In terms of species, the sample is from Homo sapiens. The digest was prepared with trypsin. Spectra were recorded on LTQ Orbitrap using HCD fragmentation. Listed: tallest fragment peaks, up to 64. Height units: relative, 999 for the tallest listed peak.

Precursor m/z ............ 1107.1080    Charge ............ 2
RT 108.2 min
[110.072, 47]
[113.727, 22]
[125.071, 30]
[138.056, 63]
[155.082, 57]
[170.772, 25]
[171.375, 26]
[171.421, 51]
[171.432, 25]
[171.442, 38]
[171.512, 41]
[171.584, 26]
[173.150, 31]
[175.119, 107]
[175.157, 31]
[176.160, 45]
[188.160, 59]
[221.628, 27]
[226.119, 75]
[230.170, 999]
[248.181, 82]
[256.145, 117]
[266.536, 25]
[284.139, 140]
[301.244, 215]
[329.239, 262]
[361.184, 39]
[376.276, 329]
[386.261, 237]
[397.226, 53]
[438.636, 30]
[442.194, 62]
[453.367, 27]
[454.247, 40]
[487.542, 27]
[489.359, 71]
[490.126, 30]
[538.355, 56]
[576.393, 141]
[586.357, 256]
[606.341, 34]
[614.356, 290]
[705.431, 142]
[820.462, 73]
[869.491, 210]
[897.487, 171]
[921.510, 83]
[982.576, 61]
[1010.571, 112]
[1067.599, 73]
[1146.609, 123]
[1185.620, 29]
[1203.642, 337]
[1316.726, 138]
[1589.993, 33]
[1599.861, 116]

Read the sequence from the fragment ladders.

Since the precursor at m/z 1107.1080 has charge 2+, its neutral mass is 2212.201 Da.

Stepping through the y ions from the C-terminus, beginning from water plus a proton (19.018):
y1 376.276: +357.258 = K(+229.16)
y2 489.359: +113.083 = L/I
y3 576.393: +87.034 = S
y4 705.431: +129.038 = E
y5 820.462: +115.031 = D
y6 921.510: +101.048 = T
y(n) 1203.642: +282.132 = a gap, not read here
y(n) 1316.726: +113.084 = L/I
y(n) 1599.861: +283.135 = a gap, perhaps P + W
Intact peptide (MH+) less the final y ion: 613.35 = a gap, not read here

Stepping through the b ions from the N-terminus, beginning from a proton (1.007):
b1 329.239: +328.232 = V with the terminal +229.16
b2 386.261: +57.022 = G
b4 614.356: +228.095 = a gap, perhaps D + L/I, or E + V, or M + P, or N + N
b6 897.487: +283.131 = a gap, perhaps P + W
b7 1010.571: +113.084 = L/I
b8 1067.599: +57.028 = G

The complement of y 921.510 lies 225.11 from b 1067.599: a gap, perhaps P + Q

Sequence with mass gaps: [+229.1629]-VG[gap 228.095][gap 283.131]LG[gap 225.11]TDESLK[+229.1629]. Mass does not tell L from I, so L stands for either.

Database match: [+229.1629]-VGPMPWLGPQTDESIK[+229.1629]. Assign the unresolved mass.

PM weighs 228.093, for the gap of 228.095.
PW weighs 283.132, for the gap of 283.131.
PQ weighs 225.111, for the gap of 225.11.
Its calculated mass is 2212.197 Da, and the precursor gives 2212.201.

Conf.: 99%
Assigned peaks: 376.28: y1 +K[+229.1629], 489.36: y2 +I, 576.39: y3 +S, 705.43: y4 +E, 820.46: y5 +D, 921.51: y6 +T, 1203.64: y9 +GPQ, 1316.73: y10 +L, 1599.86: y12 +PW, 329.24: b1 +[+229.1629]-V, 386.26: b2 +G, 614.36: b4 +PM, 897.49: b6 +PW, 1010.57: b7 +L, 1067.60: b8 +G, 301.24: a1, 586.36: a4, 869.49: a6, 982.58: a7, 155.08: int(GP), 226.12: int(PQ), 256.15: int(PW-CO), 284.14: int(PW), 397.23: int(PWL), 442.19: int(PQTD), 454.25: int(PWLG), 230.17: tag ion